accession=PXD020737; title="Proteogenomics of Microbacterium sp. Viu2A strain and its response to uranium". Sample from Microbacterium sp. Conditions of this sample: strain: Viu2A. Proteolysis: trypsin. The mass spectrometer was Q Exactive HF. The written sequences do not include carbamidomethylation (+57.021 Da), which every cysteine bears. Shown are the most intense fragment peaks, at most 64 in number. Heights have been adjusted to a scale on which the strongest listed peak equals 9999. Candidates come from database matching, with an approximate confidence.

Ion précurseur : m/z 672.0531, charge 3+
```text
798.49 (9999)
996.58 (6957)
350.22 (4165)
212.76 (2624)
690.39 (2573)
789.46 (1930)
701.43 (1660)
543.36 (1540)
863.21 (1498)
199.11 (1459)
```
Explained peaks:
PT internal 199.11
b3 350.22
y5 543.36
b7 690.39
y7 701.43
b8 789.46
y8 798.49
y10 996.58
Proposed peptide: VLHPTAAVAGTPTPSAIAAIR (90%)
PTMs: none | Calculated monoisotopic mass: 2013.1371 Da | Mass error: +0.2 ppm | Bonds covered: 7 of 20 | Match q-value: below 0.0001 | Order not shown by the fragments: V1-H3, P4-A7, A9-T11, P12-T13, S15-A16, I17-R21